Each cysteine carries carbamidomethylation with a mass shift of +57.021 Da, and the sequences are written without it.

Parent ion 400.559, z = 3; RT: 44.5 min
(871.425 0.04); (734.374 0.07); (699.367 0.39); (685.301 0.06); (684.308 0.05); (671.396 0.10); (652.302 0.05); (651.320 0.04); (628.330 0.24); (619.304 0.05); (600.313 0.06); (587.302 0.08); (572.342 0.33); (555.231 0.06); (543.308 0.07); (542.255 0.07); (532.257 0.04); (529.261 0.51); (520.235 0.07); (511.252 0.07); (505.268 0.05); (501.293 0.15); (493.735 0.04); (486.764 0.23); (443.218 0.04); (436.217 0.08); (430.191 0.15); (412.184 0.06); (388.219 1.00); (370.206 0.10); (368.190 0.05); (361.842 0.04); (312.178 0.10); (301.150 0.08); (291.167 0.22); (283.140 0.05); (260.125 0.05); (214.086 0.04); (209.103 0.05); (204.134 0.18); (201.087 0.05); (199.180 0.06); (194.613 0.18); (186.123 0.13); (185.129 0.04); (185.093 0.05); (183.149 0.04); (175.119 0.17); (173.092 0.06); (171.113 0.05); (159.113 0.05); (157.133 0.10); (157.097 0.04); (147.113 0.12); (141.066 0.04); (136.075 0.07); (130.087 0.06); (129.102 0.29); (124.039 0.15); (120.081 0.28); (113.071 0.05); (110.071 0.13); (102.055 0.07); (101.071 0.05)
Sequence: KGDEVVALPSGK (99%)
Molecular formula: C52H90N14O18; Calculated monoisotopic mass: 1198.6558 Da; Matched intensity: 60%; Cleavages seen: 10 of 11; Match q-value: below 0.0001; Protein's organism: Bacteroides intestinalis
Peak labels:
102.06 → Imm-E
129.10 → y1-H2O
130.09 → y1-NH3
147.11 → y1
157.10 → internal PS-CO
157.13 → internal AL-CO
171.11 → internal VA
185.09 → internal PS
185.13 → internal AL
186.12 → b2
194.61 → y4++
204.13 → y2
283.14 → b3-H2O
291.17 → y3
301.15 → b3
370.21 → y4-H2O
388.22 → y4
412.18 → b4-H2O
430.19 → b4
511.25 → b5-H2O
529.26 → b5
572.34 → y6
628.33 → b6
699.37 → b7

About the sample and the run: Proteins were subjected to digestion with trypsin. How were the spectra acquired? On Orbitrap Exploris 480, using HCD.